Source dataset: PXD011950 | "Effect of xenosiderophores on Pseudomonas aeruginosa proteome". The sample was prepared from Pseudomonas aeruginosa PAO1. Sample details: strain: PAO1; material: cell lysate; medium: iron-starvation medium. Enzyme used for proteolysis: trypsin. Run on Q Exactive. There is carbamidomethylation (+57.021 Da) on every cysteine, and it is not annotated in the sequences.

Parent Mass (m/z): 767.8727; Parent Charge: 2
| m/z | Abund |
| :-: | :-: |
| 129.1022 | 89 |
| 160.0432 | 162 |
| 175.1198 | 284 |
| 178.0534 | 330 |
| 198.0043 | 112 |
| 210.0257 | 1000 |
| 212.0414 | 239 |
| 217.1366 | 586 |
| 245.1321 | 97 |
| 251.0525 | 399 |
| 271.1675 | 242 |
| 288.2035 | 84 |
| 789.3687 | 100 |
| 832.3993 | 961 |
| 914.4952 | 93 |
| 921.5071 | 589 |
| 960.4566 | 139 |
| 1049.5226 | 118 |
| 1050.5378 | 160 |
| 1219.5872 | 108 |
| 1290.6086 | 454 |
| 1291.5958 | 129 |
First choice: MIAGTTQPTCGEIR
Assignment confidence: good
Other contenders: none found
Modified residues: only the fixed ones; Formula: C62H107N19O22S2; Matched intensity: 42%; Bond coverage: 6 of 13; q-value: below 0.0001; Protein match: ABC subunit of A-band LPS efflux transporter (wzt, G3XD58); Residues: 70-83; Order taken from the database: M1-I2, G4-T6, P8-E12
Peak annotations: y1 175.1198, a2 217.1366, b2 245.1321, y2 288.2035, y7 832.3993, y8 960.4566, y11 1219.5872, y12 1290.6086